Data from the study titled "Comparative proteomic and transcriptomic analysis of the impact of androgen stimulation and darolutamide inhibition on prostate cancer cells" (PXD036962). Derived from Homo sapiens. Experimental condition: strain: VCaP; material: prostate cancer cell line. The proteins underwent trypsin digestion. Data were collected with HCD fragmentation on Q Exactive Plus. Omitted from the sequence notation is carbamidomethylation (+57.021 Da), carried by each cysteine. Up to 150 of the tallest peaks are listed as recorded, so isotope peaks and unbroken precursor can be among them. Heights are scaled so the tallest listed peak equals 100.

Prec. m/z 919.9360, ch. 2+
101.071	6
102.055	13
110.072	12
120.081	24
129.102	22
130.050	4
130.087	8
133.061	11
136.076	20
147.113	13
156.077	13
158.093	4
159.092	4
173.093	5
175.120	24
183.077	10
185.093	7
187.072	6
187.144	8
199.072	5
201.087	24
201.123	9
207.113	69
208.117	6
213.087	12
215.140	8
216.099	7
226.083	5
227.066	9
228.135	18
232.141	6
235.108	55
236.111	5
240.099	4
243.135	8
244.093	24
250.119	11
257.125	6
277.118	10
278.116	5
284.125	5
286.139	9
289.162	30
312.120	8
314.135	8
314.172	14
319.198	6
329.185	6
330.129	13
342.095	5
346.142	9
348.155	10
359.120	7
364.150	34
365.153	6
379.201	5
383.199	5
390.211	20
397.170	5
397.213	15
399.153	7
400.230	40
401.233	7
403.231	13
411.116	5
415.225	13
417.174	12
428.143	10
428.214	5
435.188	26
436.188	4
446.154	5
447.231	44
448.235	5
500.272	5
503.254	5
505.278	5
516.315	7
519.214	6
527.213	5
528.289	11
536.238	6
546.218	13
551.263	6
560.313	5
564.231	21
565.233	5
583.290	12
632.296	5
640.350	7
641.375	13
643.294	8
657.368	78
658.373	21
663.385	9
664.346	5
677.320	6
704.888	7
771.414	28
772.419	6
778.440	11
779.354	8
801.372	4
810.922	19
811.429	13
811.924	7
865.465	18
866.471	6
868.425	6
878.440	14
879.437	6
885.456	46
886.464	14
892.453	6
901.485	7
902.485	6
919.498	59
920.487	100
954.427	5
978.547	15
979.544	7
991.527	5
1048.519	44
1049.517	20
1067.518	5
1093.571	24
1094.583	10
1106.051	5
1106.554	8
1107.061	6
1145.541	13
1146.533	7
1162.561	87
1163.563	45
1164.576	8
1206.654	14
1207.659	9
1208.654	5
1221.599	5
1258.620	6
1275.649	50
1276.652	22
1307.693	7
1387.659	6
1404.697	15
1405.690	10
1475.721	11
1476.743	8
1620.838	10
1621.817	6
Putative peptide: SFEAEINYNNPLGTGGR [high]
Molecular formula: C79H119N23O28
Precursor mass error: -1.1 ppm
Backbone bonds with an ion: 15 of 16
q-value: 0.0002
Protein: Ubiquitin carboxyl-terminal hydrolase 19 (USP19, O94966)
Position in protein: 529-545
Species: Homo sapiens
Peak annotations: imm. E at 102.055; imm. F at 120.081; imm. Y at 136.076; y1-NH3 at 158.093; internal EA-CO at 173.093; y1 at 175.120; internal EA-H2O at 183.077; internal EA at 201.087; a2 at 207.113; a2 isotope at 208.117; internal EI-CO at 215.140; internal GTG at 216.099; internal IN at 228.135; y2 at 232.141; b2 at 235.108; b2 isotope at 236.111; internal EI at 243.135; internal NY-CO at 250.119; internal FE at 277.118; internal NY at 278.116; y3 at 289.162; internal EAE-H2O at 312.120; internal AEI at 314.172; internal LGTG at 329.185; internal EAE at 330.129; b3-H2O at 346.142; internal FEA at 348.155; b3 at 364.150; b3 isotope at 365.153; y4 at 390.211; b4-H2O at 417.174; internal AEIN at 428.214; b4 at 435.188; b4 isotope at 436.188; y5 at 447.231; y5 isotope at 448.235; a5 at 536.238; b5-H2O at 546.218; y6 at 560.313; b5 at 564.231; b5 isotope at 565.233; y7 at 657.368; y7 isotope at 658.373; b6 at 677.320; y8 at 771.414; y8 isotope at 772.419; y9-NH3 at 868.425; y9 at 885.456; y9 isotope at 886.464; b8 at 954.427; y10 at 1048.519; y10 isotope at 1049.517; y11-NH3 at 1145.541; y11 at 1162.561; y11 isotope at 1163.563; y11 2nd isotope at 1164.576; y12-NH3 at 1258.620; y12 at 1275.649; y12 isotope at 1276.652; y13-NH3 at 1387.659; y13 at 1404.697; y13 isotope at 1405.690; y14 at 1475.721